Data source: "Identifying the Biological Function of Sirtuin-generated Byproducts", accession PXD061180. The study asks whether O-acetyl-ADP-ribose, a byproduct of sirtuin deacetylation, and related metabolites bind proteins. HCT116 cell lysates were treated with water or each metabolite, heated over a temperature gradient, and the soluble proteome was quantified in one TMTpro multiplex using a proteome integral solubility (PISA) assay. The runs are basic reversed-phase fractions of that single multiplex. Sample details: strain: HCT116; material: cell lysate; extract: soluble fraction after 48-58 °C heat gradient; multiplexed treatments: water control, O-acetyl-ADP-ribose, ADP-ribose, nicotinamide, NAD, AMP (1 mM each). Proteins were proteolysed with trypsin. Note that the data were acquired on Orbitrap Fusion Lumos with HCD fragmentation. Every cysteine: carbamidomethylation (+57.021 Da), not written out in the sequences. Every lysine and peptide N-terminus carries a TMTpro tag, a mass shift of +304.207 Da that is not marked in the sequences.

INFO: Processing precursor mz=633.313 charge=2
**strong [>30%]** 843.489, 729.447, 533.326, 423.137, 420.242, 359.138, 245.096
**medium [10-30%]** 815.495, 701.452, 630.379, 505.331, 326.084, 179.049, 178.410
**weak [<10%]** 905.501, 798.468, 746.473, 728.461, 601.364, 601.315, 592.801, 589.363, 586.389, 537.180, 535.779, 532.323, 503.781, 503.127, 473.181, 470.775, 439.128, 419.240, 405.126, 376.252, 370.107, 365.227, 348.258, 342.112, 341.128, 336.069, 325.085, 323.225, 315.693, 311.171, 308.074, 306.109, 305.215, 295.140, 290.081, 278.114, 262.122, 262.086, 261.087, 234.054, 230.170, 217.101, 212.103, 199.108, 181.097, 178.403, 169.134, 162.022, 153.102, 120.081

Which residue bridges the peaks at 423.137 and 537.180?
The residue matching the gap of 114.043 is asparagine (N), residue mass 114.043.

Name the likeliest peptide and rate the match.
{"DIPVNPM(ox)C": "99%"}

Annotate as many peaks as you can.
179.049  y1
326.084  y2
423.137  y3
537.180  y4
420.242  b1
533.326  b2
630.379  b3
729.447  b4
843.489  b5
262.086  y2-CH4SO
308.074  y2-H2O
359.138  y3-CH4SO
405.126  y3-H2O
473.181  y4-CH4SO
505.331  a2
701.452  a4
815.495  a5
601.315  prec-CH4SO++
212.103  internal NP
217.101  internal PM(ox)-CO
245.096  internal PM(ox)
311.171  internal PVN
305.215  whole tag

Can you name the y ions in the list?
y1, y2, y3 and y4.

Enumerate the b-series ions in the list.
b1, b2, b3, b4 and b5.